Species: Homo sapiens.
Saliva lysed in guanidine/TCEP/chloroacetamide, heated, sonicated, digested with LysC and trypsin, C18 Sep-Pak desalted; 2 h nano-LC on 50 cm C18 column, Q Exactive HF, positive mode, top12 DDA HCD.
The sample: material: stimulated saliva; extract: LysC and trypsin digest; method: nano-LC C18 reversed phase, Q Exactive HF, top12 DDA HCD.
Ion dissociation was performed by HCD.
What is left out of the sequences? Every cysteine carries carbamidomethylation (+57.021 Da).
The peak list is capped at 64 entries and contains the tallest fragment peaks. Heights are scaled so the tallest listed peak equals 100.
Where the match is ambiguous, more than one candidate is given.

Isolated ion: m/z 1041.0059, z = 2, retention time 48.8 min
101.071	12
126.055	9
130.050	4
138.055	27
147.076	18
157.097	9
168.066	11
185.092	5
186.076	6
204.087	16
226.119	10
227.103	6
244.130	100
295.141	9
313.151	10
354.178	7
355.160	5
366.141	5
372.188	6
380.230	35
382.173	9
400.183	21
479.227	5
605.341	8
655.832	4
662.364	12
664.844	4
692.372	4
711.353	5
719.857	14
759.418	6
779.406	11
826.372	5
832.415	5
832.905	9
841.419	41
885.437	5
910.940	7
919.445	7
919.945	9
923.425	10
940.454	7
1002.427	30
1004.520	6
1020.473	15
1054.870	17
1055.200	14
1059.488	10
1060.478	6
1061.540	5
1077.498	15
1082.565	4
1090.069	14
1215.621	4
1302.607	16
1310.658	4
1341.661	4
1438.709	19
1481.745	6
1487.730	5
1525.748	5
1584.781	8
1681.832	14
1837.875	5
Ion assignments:
y1 +Q 147.076
y2 +P 244.130
y3 +Q 372.188
y8 826.372
y9 +P 923.425
y10 +P 1020.473
y11 +G 1077.498
y13 +PQ 1302.607
y15 +GK 1487.730
y16 +P 1584.781
y17 +P 1681.832
y17(2+) 841.419
b2 +SP 185.092
b3 +Q 313.151
b4 +S 400.183
b8 779.406
b10 +PQ 1004.520
b11 +G 1061.540
b15 1481.745
b19 1837.875
b19(2+) 919.445
y1-NH3 130.050
y2-H2O 226.119
y2-NH3 227.103
y3-H2O 354.178
y3-NH3 355.160
y11-NH3 1060.478
y17-NH3(2+) 832.905
y19-NH3(2+) 940.454
b3-H2O 295.141
b4-H2O 382.173
b5-H2O 479.227
b19-NH3(2+) 910.940
a2 157.097
int PPGK 380.230
int PPGKPQ 605.341
Imm-Q 101.071
b19(2+)+i 919.945
First choice: SPQSPPGKPQGPPPQ[Deamidated]GGNQPQ
Confidence: probable, 90%
Other possibilities: SPQSPPGKPQGPPPQGGN[Deamidated]QPQ (unlikely, 10%)
Formula: C89H137N27O31; Bond coverage: 14 of 20; Protein match: Basic salivary proline-rich protein 1 (PRB1, P04280); Species: Homo sapiens; Precursor neutral mass: 2079.997 Da; Residues whose order the peaks leave open: S1-P2, G7-K8, P9-Q10, P14-Q15, G16-N18